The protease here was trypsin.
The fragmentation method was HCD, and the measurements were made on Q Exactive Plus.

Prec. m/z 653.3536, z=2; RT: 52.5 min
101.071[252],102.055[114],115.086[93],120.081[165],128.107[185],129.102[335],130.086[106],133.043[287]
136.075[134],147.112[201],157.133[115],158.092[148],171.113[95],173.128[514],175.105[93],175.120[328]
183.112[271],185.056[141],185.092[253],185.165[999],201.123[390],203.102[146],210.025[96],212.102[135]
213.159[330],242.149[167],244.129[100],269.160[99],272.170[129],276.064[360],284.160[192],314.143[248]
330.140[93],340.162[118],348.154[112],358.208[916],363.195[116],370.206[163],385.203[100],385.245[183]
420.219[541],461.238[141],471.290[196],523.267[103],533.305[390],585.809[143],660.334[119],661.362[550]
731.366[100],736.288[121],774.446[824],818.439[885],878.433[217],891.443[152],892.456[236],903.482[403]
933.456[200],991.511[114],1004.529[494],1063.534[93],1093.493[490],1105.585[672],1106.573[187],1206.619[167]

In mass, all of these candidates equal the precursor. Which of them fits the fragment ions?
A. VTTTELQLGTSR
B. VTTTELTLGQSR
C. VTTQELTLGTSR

It is A, VTTTELQLGTSR. Number of matched b and y ions: 11 for A, 8 for B and 8 for C.

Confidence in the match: very strong
Ion assignments: 101.071 is imm. Q, 102.055 is imm. E, 158.092 is y(1)-NH3, 173.128 is a(2), 175.120 is y(1), 183.112 is b(2)-H2O, 201.123 is b(2), 284.160 is b(3)-H2O, 363.195 is y(3), 385.203 is b(4)-H2O, 420.219 is y(4), 533.305 is y(5), 661.362 is y(6), 774.446 is y(7), 903.482 is y(8), 1004.529 is y(9), 1105.585 is y(10), 1206.619 is y(11)